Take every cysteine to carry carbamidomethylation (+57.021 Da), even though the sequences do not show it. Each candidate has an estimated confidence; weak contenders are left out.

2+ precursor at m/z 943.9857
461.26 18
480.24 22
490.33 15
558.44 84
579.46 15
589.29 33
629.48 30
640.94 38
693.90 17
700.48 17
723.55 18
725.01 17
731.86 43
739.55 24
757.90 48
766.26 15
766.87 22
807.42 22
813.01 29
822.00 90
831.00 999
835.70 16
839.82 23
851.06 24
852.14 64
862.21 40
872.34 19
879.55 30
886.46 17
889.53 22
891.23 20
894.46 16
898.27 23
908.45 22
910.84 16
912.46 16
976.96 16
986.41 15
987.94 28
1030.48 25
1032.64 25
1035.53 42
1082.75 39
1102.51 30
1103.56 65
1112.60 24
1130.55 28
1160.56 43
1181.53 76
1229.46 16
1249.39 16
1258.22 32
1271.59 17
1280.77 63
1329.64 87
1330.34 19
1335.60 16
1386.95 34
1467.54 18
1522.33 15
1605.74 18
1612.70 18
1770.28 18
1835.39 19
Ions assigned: 480.24 -> a5, 558.44 -> y5, 589.29 -> b6-H2O, 629.48 -> y6, 640.94 -> y12²⁺, 739.55 -> y7-H2O, 822.00 -> y16-H2O²⁺, 831.00 -> y16²⁺, 879.55 -> y17-H2O²⁺, 889.53 -> b9-NH3, 1082.75 -> y10, 1112.60 -> b11-H2O, 1130.55 -> b11, 1181.53 -> y11, 1280.77 -> y12, 1329.64 -> b13
Assignment: [Gln->pyro-Glu]-QDPPSVVVTSHQAPGEKK (99%)
Theoretical neutral mass: 1885.9534 Da
Error: +1.8 ppm
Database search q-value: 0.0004
Protein's organism: Homo sapiens
Precursor neutral mass: 1885.957 Da

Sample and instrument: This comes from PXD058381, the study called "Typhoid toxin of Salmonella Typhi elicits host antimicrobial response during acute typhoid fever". Sample source (organism): Homo sapiens. Experimental condition: material: blood plasma, immunodepleted of 14 abundant proteins. The protease here was trypsin. The measurements used LTQ Orbitrap Elite as the mass spectrometer and CID for fragmentation. Fragments were measured at unit resolution, so match them within 0.5 m/z.